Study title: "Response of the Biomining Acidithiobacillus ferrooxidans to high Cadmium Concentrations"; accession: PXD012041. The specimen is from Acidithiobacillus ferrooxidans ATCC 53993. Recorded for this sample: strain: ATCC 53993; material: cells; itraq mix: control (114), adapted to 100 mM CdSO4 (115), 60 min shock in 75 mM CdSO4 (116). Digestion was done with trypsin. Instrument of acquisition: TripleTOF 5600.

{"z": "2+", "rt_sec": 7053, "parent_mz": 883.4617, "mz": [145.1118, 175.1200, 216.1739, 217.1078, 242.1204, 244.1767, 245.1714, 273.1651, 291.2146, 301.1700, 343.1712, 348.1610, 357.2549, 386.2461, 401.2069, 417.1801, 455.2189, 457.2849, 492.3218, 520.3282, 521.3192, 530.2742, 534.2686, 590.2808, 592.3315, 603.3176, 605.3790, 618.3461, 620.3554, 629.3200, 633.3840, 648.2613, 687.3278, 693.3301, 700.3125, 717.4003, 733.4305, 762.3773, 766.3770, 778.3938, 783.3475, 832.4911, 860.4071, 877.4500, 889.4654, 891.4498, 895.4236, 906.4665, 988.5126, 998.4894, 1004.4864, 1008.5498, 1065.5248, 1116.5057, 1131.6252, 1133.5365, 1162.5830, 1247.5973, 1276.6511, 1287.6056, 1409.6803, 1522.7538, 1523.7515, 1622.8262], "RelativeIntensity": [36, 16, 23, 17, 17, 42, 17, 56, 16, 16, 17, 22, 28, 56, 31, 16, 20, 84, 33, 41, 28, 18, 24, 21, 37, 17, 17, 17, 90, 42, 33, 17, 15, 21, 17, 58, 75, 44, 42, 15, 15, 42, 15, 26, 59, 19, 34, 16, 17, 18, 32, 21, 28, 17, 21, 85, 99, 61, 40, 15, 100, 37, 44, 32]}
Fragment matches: 1409.6803: y12, 1133.5365: y10, 889.4654: y8, 717.4003: y6, 1523.7515: y13 13C, 244.1767: b1, 520.3282: b3, 1522.7538: y13, 145.1118: whole tag, 492.3218: a3, 1004.4864: y9, 357.2549: b2, 530.2742: y4-NH3, 618.3461: y5, 1116.5057: y10-NH3, 417.1801: DVAM internal, 175.1200: y1
Match: (+144.10)-VLYLEDGDVAMLQR
Reliability: 99%
Calculated mass: 1764.9202 Da; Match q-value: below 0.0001; From protein: Glutamine--fructose-6-phosphate aminotransferase [isomerizing] (glmS, B7JB81); Taxon: Acidithiobacillus ferrooxidans; Neutral mass: 1764.909 Da; Order not shown by the fragments: G7-D8, A10-Q13